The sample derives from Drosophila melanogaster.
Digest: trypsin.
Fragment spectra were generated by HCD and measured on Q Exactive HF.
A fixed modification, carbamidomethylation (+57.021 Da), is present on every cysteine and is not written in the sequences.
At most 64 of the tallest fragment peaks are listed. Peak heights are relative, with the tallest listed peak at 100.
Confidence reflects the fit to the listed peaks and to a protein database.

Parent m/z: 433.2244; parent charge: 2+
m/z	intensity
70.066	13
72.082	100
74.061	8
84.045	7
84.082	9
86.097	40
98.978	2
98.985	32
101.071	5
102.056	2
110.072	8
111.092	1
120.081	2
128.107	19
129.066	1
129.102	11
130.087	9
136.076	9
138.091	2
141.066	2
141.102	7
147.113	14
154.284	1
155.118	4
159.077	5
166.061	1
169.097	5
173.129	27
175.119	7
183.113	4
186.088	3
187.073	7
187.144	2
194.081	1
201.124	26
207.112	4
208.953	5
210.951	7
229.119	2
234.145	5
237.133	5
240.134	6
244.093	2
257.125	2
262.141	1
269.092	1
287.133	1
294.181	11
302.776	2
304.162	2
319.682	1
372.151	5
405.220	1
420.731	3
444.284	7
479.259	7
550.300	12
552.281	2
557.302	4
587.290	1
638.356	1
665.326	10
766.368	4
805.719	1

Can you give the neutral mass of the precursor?
Using (m/z − 1.00728) × 2, the mass is 864.434 Da.

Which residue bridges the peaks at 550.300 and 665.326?
Observed difference: 115.026. Matching residue: aspartate (D). Residue mass: 115.027.

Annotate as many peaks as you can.
  147.113 y1
  294.181 y2
  479.259 y4
  240.134 y4++
  550.300 y5
  665.326 y6
  766.368 y7
  201.124 b2
  129.102 y1-H2O
  130.087 y1-NH3
  183.113 b2-H2O
  173.129 a2
  129.066 internal AG
  159.077 internal DA-CO
  186.088 internal GQ
  187.073 internal DA
  244.093 internal DAG
  257.125 internal AGQ
  372.151 internal DAGQ
  72.082 V immonium
  74.061 T immonium
  84.045 Q-NH3 immonium
  84.082 K-NH3 immonium
  101.071 Q immonium
  120.081 F immonium

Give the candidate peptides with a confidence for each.
  VTDAGQFK	secure, 99%

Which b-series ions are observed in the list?
b2.

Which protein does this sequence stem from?
Bent, isoform F (bt, D1YSG0), residues 1888 to 1895; the same sequence is also encoded elsewhere (other genes: 1).

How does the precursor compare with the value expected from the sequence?
+0.1 ppm, based on a calculated m/z of 433.2243.